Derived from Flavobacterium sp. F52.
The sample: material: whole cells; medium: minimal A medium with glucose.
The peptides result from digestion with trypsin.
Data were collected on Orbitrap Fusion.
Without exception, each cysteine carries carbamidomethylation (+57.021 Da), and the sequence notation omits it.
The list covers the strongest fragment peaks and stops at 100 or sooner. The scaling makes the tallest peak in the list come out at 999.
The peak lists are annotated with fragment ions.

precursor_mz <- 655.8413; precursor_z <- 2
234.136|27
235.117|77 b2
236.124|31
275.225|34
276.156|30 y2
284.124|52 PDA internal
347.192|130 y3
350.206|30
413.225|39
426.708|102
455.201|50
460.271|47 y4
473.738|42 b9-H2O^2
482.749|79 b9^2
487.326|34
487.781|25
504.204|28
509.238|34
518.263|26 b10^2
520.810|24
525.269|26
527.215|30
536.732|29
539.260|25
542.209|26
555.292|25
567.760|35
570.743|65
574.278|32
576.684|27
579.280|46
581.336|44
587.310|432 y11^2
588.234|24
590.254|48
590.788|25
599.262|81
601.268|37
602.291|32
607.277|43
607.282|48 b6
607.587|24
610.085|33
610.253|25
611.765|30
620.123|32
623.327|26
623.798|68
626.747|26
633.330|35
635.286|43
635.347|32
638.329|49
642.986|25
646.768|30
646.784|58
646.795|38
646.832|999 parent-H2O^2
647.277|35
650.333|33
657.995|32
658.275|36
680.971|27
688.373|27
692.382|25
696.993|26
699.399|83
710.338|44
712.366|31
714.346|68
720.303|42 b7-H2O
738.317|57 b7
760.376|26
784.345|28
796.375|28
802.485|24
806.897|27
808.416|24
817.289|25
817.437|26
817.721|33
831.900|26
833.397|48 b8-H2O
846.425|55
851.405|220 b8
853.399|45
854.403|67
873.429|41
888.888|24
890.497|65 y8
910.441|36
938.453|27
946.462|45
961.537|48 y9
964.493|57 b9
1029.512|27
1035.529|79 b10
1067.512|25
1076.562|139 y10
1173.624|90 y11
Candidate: HPDASVMLIAEK
Conf.: 99%
Formula: C57H95N15O18S | Calculated monoisotopic mass: 1309.6700 Da | Intensity explained: 50% | Order not fixed by the main ion series: S5-V6, E11-K12